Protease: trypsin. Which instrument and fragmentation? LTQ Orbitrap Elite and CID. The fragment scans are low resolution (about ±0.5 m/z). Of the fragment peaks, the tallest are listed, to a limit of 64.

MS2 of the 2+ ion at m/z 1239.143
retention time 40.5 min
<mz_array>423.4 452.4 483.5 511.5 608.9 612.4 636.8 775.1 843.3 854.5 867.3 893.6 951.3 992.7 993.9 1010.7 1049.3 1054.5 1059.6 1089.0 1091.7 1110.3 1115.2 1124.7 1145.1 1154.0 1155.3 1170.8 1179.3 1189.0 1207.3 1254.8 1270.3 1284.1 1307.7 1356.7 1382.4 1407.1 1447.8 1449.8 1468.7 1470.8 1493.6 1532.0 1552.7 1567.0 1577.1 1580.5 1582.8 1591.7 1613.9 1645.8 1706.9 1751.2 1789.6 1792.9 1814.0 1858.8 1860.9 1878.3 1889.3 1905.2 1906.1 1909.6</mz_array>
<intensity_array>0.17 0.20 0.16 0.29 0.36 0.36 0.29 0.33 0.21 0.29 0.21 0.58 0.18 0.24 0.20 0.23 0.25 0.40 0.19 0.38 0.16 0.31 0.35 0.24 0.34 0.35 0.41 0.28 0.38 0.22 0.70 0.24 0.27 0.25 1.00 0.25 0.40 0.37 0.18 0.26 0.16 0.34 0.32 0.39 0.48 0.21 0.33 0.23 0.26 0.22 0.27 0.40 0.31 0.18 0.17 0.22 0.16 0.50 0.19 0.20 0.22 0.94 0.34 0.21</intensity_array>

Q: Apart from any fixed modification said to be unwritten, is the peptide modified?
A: No modifications to list.

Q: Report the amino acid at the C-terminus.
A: K (lysine).

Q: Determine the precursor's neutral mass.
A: 2476.271 Da, i.e. (m/z − 1.00728) × 2.

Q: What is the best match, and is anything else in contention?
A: TEAGTIGPSAVSVTDVVGNAEVLYK
How sure: 0.99

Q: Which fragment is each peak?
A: 423.4 y3, 612.4 b7-H2O, 867.3 b10-H2O or y17-H2O++, 893.6 y8, 992.7 y9, 1089.0 y22++, 1091.7 y10, 1170.8 b13, 1189.0 y24++, 1307.7 y12, 1407.1 y13, 1493.6 y14, 1567.0 b17-H2O, 1613.9 a18, 1751.2 y17, 1905.2 y19, 1906.1 y19 iso1